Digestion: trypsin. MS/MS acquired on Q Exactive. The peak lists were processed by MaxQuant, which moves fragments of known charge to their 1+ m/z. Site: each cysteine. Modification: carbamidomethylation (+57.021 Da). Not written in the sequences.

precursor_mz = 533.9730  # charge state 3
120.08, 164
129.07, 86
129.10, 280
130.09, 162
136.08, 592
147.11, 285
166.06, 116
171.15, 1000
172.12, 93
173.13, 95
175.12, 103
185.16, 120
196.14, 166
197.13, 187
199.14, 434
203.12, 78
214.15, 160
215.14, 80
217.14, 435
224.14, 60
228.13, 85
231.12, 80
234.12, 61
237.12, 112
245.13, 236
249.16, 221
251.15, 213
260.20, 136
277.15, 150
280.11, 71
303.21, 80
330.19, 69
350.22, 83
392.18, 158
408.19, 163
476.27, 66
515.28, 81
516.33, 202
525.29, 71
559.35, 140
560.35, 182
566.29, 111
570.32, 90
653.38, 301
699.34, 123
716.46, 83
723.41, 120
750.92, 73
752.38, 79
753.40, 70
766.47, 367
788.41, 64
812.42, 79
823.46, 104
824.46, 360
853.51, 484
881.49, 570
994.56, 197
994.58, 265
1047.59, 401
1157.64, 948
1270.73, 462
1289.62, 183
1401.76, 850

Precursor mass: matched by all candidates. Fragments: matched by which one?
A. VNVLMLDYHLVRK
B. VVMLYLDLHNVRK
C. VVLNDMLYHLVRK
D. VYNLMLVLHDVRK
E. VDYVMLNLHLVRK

The answer is B.

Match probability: 99%
Fragment assignments: 129.10 (y1-H2O), 130.09 (y1-NH3), 136.08 (imm Y), 147.11 (y1), 171.15 (a2), 199.14 (b2), 203.12 (internal VM-CO), 217.14 (internal ML-CO), 231.12 (internal VM), 245.13 (internal ML), 249.16 (internal LY-CO), 251.15 (internal LH), 277.15 (internal LY), 303.21 (y2), 330.19 (b3), 392.18 (internal YLD), 408.19 (internal MLY), 516.33 (y4), 570.32 (y9-H2O++), 653.38 (y5), 750.92 (y12++), 766.47 (y6), 881.49 (y7), 994.58 (y8), 1157.64 (y9), 1270.73 (y10), 1401.76 (y11)